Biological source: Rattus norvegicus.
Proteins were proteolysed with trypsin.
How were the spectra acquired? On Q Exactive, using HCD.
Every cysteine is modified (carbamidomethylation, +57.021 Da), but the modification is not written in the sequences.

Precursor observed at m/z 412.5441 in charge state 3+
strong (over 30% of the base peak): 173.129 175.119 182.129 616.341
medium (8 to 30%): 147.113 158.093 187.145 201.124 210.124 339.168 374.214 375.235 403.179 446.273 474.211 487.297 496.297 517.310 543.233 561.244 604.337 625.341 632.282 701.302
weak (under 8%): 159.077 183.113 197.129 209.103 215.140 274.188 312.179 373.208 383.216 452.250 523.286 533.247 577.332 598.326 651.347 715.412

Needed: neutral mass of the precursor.
Result 1234.610 Da; calc: (m/z − 1.00728) × 3.

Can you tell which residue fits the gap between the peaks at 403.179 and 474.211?
That is a gap of 71.032, so it matches alanine (A) (residue mass 71.037).

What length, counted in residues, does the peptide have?
12 amino acid residues.

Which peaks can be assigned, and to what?
175.119 (y1) | 446.273 (y4) | 517.310 (y5) | 375.235 (y3) | 561.244 (b5) | 543.233 (b5-H2O) | 632.282 (b6) | 403.179 (b3) | 604.337 (y6) | 474.211 (b4) | 701.302 (b7-H2O) | 158.093 (y1-NH3) | 274.188 (y2) | 533.247 (a5)

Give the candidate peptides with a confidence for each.
RMDASASAATVR
Confidence: firm
Other possibilities: none in contention

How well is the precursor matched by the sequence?
The calculated m/z equals 412.5435; accordingly, the error equals +1.3 ppm.

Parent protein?
Aflatoxin B1 aldehyde reductase member 2 (Akr7a2, Q8CG45), residues 58 to 69.

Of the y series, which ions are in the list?
y1, y2, y3, y4, y5 and y6.

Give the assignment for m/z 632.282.
m/z 632.282 corresponds to b6, i.e. the first 6 residues (RMDASA), charge 1+.